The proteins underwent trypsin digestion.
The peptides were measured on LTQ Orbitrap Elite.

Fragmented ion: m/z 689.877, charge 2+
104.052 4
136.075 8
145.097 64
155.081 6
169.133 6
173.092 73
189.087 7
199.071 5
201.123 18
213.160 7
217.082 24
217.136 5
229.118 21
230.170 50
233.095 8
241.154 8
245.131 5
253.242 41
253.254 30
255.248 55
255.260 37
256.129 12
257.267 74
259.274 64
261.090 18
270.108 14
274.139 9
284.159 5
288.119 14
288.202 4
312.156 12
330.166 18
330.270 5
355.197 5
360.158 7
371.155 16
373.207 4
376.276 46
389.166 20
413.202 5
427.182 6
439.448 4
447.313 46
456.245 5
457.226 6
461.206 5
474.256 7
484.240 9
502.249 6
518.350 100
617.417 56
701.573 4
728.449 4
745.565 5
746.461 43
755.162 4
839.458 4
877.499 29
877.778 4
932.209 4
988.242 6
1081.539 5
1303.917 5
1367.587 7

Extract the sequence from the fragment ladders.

A neutral mass of 1377.739 Da follows from the precursor at m/z 689.877 with charge 2+.

y series, reading in from the C-terminus, initial value water plus a proton (19.018):
y1 376.276: +357.258 = K(+229.16)
y2 447.313: +71.037 = A
y3 518.350: +71.037 = A
y4 617.417: +99.067 = V
y5 746.461: +129.044 = E
y6 877.499: +131.038 = M
Remaining mass between the last y ion and MH+: 501.25 = a gap that this step does not resolve

b ions read from the N-terminal end; the starting point is a proton (1.007):
b2 173.092: +172.085 = a gap that may be A + T (this step gives no order)
b3 274.139: +101.047 = T
b4 389.166: +115.027 = D
b5 502.249: +113.083 = L/I

Sequence with mass gaps: <gap 172.085>TDLMEVAAK[TMT6plex]. L = Leu or Ile.

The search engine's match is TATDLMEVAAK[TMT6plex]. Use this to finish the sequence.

172.085 = TA (calculated 172.085)
Peptide mass: 1377.738 Da (calculated).

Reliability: 0.99
Interpreted peaks: 104.052 -> imm M, 145.097 -> a2+, 155.081 -> b2-H2O+, 173.092 -> b2+, 189.087 -> int TD-CO, 199.071 -> int TD-H2O, 201.123 -> int DL-CO, 217.082 -> int TD, 217.136 -> int LM-CO, 229.118 -> int DL, 230.170 -> intact tag, 233.095 -> int ME-CO, 245.131 -> int LM, 256.129 -> b3-H2O+, 261.090 -> int ME, 270.108 -> int ATD-H2O, 274.139 -> b3+, 288.119 -> int ATD, 312.156 -> int TDL-H2O, 330.166 -> int TDL, 360.158 -> int DLM, 371.155 -> b4-H2O+, 376.276 -> y1+, 389.166 -> b4+, 447.313 -> y2+, 461.206 -> int TDLM, 474.256 -> a5+, 484.240 -> b5-H2O+, 502.249 -> b5+, 518.350 -> y3+, 617.417 -> y4+, 728.449 -> y5-H2O+, 746.461 -> y5+, 877.499 -> y6+